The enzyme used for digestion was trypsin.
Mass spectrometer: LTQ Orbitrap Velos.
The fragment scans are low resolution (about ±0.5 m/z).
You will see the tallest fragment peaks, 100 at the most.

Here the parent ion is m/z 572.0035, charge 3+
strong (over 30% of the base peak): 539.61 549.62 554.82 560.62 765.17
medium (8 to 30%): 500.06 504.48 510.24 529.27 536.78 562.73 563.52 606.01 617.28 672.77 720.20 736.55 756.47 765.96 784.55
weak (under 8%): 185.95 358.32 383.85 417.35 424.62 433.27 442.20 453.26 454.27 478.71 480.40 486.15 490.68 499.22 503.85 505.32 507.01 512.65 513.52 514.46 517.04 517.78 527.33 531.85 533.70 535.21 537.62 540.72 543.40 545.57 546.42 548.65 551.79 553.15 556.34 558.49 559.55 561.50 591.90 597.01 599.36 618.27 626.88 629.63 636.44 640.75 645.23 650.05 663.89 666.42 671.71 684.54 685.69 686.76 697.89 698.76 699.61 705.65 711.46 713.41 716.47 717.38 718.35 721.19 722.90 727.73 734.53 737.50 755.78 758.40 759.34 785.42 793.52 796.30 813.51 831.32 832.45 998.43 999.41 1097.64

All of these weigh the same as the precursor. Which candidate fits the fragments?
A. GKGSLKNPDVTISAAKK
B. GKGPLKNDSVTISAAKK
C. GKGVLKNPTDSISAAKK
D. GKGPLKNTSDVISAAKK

Option D: GKGPLKNTSDVISAAKK. Number of matched b and y ions: 16 for A, 16 for B, 15 for C and 21 for D.

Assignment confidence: high
Peak identities:
ion	m/z
y4	417.35
y6	617.28
y7	716.47
y10^2	510.24
y14^2	736.55
y15^2	765.17
b5	453.26
b10	998.43
b10^2	500.06
b11	1097.64
b11^2	549.62
b12^2	606.01
b15^2	720.20
b16^2	784.55
y5 or y15-H2O^3	504.48
y6 M+1	618.27
y7 M+1	717.38
b10 M+1	999.41